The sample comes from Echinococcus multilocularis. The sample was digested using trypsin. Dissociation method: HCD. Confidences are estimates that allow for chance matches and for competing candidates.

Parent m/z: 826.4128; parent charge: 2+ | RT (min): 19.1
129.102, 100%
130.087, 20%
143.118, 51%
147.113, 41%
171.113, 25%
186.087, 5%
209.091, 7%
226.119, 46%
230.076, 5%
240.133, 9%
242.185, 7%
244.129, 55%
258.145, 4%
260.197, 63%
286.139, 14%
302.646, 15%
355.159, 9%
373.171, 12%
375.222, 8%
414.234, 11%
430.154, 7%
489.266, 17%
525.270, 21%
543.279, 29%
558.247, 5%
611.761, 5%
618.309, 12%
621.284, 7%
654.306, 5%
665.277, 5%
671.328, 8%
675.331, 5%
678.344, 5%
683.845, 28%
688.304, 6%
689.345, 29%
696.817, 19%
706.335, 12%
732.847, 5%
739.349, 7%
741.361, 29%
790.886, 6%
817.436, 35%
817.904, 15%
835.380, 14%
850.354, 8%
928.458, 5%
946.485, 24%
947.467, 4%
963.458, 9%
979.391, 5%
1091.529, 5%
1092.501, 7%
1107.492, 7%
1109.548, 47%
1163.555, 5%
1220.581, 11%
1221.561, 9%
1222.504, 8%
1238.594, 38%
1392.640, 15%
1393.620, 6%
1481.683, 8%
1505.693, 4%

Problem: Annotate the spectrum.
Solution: {"147.113": "y1", "260.197": "y2", "375.222": "y3", "489.266": "y4", "618.309": "y5", "689.345": "y6", "817.436": "y7", "946.485": "y8", "1109.548": "y9", "1238.594": "y10", "683.845": "y11++", "741.361": "y12++", "790.886": "y13++", "171.113": "b2", "286.139": "b3", "414.234": "b4", "543.279": "b5", "706.335": "b6", "835.380": "b7", "1163.555": "b10", "1392.640": "b12", "696.817": "b12++", "1505.693": "b13", "129.102": "y1-H2O", "130.087": "y1-NH3", "242.185": "y2-H2O", "671.328": "y6-H2O", "928.458": "y8-H2O", "1091.529": "y9-H2O", "1092.501": "y9-NH3", "1220.581": "y10-H2O", "1221.561": "y10-NH3", "675.331": "y11-NH3++", "732.847": "y12-NH3++", "525.270": "b5-H2O", "688.304": "b12-NH3++", "143.118": "a2", "258.145": "a3", "678.344": "a6", "817.904": "precursor-NH3++", "230.076": "internal ND", "244.129": "internal DK", "355.159": "internal DKE-H2O", "373.171": "internal DKE", "430.154": "internal AEND"}

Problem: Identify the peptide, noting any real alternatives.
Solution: AVDKEYEKAENDLK (prob. 99%)

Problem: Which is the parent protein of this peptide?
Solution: 26s protease regulatory subunit s10b (EmuJ_000440700, A0A068XY68), residues 42 to 55.

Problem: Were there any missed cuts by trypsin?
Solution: The enzyme failed to cut after K4 and K8, giving a count of 2.

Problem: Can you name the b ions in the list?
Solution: b2, b3, b4, b5, b6, b7, b10, b12 and b13.